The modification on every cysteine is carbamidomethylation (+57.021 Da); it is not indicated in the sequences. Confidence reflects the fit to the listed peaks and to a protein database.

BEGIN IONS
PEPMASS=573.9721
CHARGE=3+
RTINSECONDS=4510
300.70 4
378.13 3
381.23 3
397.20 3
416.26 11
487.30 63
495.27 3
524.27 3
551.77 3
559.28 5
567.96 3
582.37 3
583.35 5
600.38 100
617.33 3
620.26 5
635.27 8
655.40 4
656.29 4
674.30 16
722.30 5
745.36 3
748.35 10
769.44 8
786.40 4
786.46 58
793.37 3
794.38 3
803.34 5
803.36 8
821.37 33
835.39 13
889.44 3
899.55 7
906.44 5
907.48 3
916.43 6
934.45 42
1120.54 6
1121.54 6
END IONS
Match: VSKEDDFLWLAQLR 0.99
Modified residues: none
Elemental formula: C79H122N20O23
Monoisotopic mass: 1718.8992 Da
Precursor mass error: -2.7 ppm
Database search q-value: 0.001
Order not shown by the fragments: V1-D5, Q12-R14
Explained peaks:
300.70 y5^2
378.13 int. DDF
416.26 y3
487.30 y4
551.77 b9-H2O^2
559.28 b5
583.35 y5-NH3
600.38 y5
656.29 b6-H2O
674.30 b6
769.44 y6-NH3
786.46 y6
793.37 a7
803.36 b7-H2O
821.37 b7
899.55 y7
916.43 b8-H2O
934.45 b8
1120.54 b9
1121.54 b9 iso1

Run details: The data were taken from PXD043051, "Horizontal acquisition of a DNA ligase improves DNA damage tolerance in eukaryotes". Organism of origin: Adineta vaga. Sample details: material: whole animal soluble protein extract. Protease: trypsin. Acquisition was done on timsTOF Pro.